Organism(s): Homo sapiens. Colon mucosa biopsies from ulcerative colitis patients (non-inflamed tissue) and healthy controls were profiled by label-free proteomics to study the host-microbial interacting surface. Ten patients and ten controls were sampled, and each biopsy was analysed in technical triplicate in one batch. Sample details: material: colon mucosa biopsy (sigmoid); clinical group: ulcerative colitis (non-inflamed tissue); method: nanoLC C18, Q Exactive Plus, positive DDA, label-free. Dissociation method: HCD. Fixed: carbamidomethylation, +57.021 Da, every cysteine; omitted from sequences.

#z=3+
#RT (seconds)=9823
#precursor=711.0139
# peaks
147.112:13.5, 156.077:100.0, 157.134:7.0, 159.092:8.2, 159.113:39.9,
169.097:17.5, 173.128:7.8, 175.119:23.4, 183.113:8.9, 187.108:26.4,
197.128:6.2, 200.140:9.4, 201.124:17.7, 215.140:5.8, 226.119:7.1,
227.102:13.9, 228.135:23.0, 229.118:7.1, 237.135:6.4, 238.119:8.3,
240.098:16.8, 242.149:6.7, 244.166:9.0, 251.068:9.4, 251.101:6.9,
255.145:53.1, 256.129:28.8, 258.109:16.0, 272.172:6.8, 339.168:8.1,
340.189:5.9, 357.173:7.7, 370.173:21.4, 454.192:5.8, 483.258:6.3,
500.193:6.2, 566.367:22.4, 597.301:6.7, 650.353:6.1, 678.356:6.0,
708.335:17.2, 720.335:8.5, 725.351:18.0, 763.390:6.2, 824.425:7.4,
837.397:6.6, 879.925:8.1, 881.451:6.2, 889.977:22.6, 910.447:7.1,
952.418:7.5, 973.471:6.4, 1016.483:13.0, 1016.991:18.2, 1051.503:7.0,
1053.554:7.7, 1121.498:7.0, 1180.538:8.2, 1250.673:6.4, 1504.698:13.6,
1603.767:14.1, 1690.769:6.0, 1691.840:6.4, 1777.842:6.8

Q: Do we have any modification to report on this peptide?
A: No.

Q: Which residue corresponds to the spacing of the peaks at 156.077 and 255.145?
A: Between the peaks lies a gap of 99.068, matching valine (V), for which the residue mass is 99.068.

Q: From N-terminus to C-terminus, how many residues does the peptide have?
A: Residues: 18.

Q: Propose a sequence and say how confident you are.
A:
- VSSVMDRFEQQVQNLDVH, probability 0.99

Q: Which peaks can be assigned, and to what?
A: y1 at 156.077; y2 at 255.145; y3 at 370.173; y4 at 483.258; y5 at 597.301; y6 at 725.351; y7 at 824.425; y14^2+ at 879.925; y17^2+ at 1016.483; b2 at 187.108; y2-H2O at 237.135; y6-NH3 at 708.335; b2-H2O at 169.097; b3-H2O at 256.129; a2 at 159.113; int QV-CO at 200.140; int LD-CO at 201.124; int QV at 228.135; int LD at 229.118; int EQ-H2O at 240.098; int EQ at 258.109; y17^2+ isotope at 1016.991

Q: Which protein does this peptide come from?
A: Charged multivesicular body protein 1a (CHMP1A, Q9HD42), residues 108 to 125.